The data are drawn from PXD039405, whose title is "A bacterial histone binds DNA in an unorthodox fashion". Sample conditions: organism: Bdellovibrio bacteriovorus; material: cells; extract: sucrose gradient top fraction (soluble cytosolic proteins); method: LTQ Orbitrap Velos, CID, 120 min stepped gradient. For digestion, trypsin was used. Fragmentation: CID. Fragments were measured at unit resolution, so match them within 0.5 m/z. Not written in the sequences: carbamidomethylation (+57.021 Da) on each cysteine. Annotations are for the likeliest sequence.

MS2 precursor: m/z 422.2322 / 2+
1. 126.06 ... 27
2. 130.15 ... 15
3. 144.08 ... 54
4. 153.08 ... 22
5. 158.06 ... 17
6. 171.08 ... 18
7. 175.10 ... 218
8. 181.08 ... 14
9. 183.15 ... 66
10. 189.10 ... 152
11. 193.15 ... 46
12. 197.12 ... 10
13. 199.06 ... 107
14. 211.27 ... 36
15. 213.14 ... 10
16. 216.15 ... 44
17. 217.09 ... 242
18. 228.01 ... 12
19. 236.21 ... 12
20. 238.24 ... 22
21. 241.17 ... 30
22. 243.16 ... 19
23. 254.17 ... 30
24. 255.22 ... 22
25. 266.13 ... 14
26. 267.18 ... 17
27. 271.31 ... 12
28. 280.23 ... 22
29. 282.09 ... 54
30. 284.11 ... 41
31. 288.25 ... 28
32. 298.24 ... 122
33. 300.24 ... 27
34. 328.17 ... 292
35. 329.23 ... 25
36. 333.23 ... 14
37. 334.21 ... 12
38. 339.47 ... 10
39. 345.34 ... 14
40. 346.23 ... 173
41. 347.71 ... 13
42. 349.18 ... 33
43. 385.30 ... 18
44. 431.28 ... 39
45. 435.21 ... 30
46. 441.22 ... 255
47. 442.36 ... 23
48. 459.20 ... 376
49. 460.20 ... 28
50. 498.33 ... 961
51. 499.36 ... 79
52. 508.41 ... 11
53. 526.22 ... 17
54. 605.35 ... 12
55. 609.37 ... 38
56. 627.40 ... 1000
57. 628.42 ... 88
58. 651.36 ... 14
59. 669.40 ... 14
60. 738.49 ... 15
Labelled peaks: 175.10 y1 +R; 288.25 y2 +I; 498.33 y4 +LP; 627.40 y5 +E; 217.09 b2 +DT; 346.23 b3 +E; 459.20 b4 +L; 609.37 y5-H2O; 199.06 b2-H2O; 328.17 b3-H2O; 441.22 b4-H2O; 189.10 a2; 431.28 a4; 442.36 b4-H2O iso1; 460.20 b4 iso1; 499.36 y4 iso1; 628.42 y5 iso1
Sequence: DTELPIR
ID confidence: 0.99
Close rivals: none close
Calculated mass: 842.4498 Da
Error: +0.1 ppm
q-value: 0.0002
From protein: PA14 domain-containing protein (B9G79_03450, A0A1Z3N5E0)
Protein positions: 212-218
Neutral mass: 842.450 Da